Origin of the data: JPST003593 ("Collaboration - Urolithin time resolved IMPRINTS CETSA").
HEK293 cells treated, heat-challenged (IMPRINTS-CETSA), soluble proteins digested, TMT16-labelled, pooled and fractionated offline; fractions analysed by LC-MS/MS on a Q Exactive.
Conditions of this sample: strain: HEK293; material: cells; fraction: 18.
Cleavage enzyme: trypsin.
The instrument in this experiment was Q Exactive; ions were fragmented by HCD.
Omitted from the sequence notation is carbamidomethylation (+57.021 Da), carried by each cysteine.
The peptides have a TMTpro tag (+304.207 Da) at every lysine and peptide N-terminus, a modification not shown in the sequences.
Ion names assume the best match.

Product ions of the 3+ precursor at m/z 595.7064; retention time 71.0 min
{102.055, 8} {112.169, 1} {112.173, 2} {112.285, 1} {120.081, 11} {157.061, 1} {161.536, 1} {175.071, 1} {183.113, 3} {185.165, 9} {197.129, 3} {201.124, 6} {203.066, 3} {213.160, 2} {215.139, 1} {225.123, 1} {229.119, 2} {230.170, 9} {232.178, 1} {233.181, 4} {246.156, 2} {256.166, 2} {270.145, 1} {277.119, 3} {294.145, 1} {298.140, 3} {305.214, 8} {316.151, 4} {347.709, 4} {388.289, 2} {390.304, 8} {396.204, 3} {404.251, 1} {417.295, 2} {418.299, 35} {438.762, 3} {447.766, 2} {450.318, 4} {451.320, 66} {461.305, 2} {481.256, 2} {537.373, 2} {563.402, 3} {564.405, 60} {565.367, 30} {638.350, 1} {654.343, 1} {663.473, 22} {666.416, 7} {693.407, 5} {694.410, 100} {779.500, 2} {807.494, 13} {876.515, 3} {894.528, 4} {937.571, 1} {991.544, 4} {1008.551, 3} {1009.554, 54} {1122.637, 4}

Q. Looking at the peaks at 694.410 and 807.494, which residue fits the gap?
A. The peaks are 113.084 apart, matching leucine or isoleucine (L/I) with residue mass 113.084.

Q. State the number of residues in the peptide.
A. It contains 10 residues.

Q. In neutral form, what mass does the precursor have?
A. Taking the proton mass 1.00728 off the m/z and then multiplying by 3 gives 1784.097 Da.

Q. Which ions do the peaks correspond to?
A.
E immonium	102.055
F immonium	120.081
internal-SD-CO	175.071
internal-IS-H2O	183.113
internal-IV-CO	185.165
internal-IS	201.124
internal-SD	203.066
internal-IV	213.160
internal-DI	229.119
internal-FE	277.119
internal-ISD-H2O	298.140
whole tag	305.214
internal-ISD	316.151
a1	390.304
b1	418.299
y1	451.320
a2	537.373
y2	564.405
b2	565.367
y3	663.473
a3	666.416
b3	694.410
a4	779.500
b4	807.494
b5-H2O	876.515
b5	894.528
b6-H2O	991.544
b6	1009.554
b7	1122.637

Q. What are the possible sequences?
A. LFEISDIVIK
P(correct): 99%

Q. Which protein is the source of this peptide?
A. Phenylalanine--tRNA ligase beta subunit (FARSB, Q9NSD9), residues 474 to 483.

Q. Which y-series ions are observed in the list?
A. y1, y2 and y3.

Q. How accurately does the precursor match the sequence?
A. m/z (calc) = 595.7054; error = +1.6 ppm.

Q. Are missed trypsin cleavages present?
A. No missed cleavages.